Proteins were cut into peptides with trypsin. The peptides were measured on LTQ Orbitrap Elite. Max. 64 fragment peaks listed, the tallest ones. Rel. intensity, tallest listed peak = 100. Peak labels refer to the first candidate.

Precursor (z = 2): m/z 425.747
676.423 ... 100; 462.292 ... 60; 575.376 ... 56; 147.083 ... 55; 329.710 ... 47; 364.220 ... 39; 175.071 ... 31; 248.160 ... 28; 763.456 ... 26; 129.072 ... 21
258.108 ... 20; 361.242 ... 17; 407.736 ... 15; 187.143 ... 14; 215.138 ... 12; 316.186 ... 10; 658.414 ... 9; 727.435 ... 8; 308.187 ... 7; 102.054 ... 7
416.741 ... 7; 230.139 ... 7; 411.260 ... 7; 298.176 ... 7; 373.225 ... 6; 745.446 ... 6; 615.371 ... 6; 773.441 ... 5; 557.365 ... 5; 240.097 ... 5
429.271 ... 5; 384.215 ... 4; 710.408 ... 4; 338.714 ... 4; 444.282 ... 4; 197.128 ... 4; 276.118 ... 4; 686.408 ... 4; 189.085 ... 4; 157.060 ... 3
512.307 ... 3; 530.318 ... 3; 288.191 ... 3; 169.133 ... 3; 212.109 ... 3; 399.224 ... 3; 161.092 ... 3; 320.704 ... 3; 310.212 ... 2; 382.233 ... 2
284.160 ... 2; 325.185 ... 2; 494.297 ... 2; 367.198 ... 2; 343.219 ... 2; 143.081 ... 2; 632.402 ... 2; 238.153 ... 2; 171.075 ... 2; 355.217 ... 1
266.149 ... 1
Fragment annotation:
* 157.060 = b2-H2O+
* 161.092 = ST-CO internal
* 171.075 = ST-H2O internal
* 175.071 = b2+
* 187.143 = TL-CO internal
* 189.085 = ST internal
* 197.128 = TL-H2O internal
* 215.138 = TL internal
* 248.160 = y2+
* 258.108 = b3-H2O+
* 276.118 = b3+
* 288.191 = y5++
* 298.176 = TLT-H2O internal
* 316.186 = TLT internal
* 329.710 = y6-H2O++
* 338.714 = y6++
* 361.242 = y3+
* 373.225 = y7-H2O++
* 382.233 = y7++
* 416.741 = parent-H2O++
* 429.271 = TLTL internal
* 444.282 = y4-H2O+
* 462.292 = y4+
* 557.365 = y5-H2O+
* 575.376 = y5+
* 658.414 = y6-H2O+
* 676.423 = y6+
* 745.446 = y7-H2O+
* 763.456 = y7+
Putative peptide: SSTLTLTK
Chance of being right: 99%
Alternative assignments: n/a
Modifications: none | Calculated monoisotopic mass: 849.4807 Da | Measured neutral mass: 849.479 Da